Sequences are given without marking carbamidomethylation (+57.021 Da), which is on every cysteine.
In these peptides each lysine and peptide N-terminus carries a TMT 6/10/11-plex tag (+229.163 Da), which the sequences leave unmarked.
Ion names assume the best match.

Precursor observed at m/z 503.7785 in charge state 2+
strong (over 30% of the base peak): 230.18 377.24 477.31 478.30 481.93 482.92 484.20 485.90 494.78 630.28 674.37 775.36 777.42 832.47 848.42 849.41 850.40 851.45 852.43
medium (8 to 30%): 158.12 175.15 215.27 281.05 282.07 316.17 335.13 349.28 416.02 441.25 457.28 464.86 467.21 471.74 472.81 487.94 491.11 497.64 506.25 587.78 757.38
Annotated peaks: 158.12 y1-17, 175.15 y1, 349.28 a1, 377.24 b1, 478.30 a2, 494.78 p-18^2, 506.25 b2, 630.28 y6, 674.37 b4, 757.38 b5-18, 775.36 b5, 832.47 b6
Leading candidate: FEPATGR
Probability correct: 0.95
Formula: C42[13C]4H72N11[15N]O13; Monoisotopic mass: 1005.5446 Da; Error: -2.2 ppm; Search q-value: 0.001; Observed mass: 1005.542 Da; Peptide ends: one end was not made by the enzyme; Residues whose order the peaks leave open: P3-A4

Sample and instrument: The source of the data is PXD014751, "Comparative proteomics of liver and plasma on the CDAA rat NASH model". This sample is of Rattus norvegicus origin. Digestion enzyme: trypsin. Fragmentation was carried out by CID, with Orbitrap Fusion Lumos as the instrument. Fragment tolerance: 0.5 m/z.